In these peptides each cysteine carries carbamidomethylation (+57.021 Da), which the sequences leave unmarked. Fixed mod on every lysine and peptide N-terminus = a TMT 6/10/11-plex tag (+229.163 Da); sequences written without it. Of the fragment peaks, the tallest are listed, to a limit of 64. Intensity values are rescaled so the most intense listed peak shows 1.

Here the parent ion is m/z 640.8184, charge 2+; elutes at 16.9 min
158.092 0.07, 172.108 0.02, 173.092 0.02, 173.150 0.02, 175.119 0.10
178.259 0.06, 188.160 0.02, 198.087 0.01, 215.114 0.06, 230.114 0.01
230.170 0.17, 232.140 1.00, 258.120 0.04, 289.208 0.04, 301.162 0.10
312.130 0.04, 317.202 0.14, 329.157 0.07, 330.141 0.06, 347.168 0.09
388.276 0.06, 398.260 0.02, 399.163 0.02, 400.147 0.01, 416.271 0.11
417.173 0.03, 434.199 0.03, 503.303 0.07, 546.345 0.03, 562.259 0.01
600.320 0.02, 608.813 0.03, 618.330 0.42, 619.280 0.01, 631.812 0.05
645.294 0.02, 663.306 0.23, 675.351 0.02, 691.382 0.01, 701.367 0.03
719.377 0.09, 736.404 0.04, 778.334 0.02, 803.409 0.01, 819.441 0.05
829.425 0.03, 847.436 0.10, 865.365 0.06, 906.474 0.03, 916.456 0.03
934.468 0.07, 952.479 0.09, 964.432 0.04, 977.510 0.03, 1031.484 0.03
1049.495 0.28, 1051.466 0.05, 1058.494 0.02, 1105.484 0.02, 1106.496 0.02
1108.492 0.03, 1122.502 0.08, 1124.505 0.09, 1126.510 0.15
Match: SVSDTQSN(deam)GR
Confidence: 99%
Modifications: deamidation on N8; Elemental formula: C47[13C]4H86N15[15N]O22; Precursor error: +1.2 ppm; Share of listed intensity explained: 78%; Bond coverage: 9 of 9; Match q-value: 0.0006; Measured neutral mass: 1279.622 Da
Interpreted peaks: y2 (232.140) | b4 (618.330) | b8 (1049.495) | y6 (663.306) | cleaved tag (230.170) | b1 (317.202) | b2 (416.271) | y1 (175.119) | b6 (847.436) | b5 (719.377) | y3 (347.168) | b3 (503.303) | y1-NH3 (158.092) | y3-H2O (329.157) | b7 (934.468) | y2-NH3 (215.114) | y8 (865.365) | y3-NH3 (330.141) | a2 (388.276) | parent-H2O 2+ (631.812) | a6 (819.441) | y9 (964.432) | a1 (289.208) | y4-NH3 (417.173) | a7 (906.474) | b5-H2O (701.367) | b6-H2O (829.425) | y4 (434.199) | b8-H2O (1031.484) | b7-H2O (916.456) | b4-H2O (600.320) | y7 (778.334) | b2-H2O (398.260) | y6-H2O (645.294) | a5 (691.382) | y5 (562.259) | int TQ (230.114)

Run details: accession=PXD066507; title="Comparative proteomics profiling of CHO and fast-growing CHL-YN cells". The sample was obtained from Cricetulus griseus. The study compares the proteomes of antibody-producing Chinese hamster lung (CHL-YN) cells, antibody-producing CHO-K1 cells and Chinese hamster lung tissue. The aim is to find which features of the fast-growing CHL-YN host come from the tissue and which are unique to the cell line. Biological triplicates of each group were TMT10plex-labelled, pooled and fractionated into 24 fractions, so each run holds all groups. Sample conditions: tmt channels: CHO-K1-IgG cells, CHL-YN-IgG cells, lung tissue (triplicates); fraction: 24. Cleaved with trypsin. Instrument: Orbitrap Fusion Lumos; fragmentation: HCD.